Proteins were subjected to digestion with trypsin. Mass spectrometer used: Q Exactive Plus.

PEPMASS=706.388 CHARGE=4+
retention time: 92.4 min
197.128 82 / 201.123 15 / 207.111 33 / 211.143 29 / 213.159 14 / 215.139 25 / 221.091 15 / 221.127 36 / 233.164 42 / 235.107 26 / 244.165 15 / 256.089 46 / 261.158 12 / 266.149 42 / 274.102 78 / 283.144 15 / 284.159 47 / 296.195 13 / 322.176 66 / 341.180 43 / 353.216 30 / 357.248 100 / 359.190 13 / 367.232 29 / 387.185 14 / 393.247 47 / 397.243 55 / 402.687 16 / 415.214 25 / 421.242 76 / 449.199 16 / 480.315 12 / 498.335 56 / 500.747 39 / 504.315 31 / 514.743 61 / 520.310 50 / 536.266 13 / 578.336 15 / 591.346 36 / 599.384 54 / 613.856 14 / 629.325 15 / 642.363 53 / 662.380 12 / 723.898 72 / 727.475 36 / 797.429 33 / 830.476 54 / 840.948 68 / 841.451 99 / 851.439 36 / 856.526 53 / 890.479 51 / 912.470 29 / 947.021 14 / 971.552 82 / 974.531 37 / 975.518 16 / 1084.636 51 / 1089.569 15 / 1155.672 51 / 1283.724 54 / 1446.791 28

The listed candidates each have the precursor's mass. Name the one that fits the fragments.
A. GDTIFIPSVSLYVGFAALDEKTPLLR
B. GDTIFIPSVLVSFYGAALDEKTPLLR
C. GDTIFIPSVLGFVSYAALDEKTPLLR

B fits best. Looking at matched b and y ions, we get 12 for A, 19 for B and 13 for C.

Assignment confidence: confident, 99%
Marked peaks:
y4	498.335
y5 +T	599.384
y6 +K	727.475
y7 +E	856.526
y8 +D	971.552
y9 +L	1084.636
y10 +A	1155.672
y10^2	578.336
y11^2 +A	613.856
y12 +G	1283.724
y12^2	642.363
y13 +Y	1446.791
y13^2	723.898
y14^2 +F	797.429
y15^2 +S	840.948
y16^2 +V	890.479
y17^2 +L	947.021
b3 +GDT	274.102
b4 +I	387.185
b3-18	256.089
b6-18	629.325
b9-18	912.470
a4	359.190
internal PSV-18	266.149
internal PSV	284.159
internal IPSV	397.243
y15^2 iso1	841.451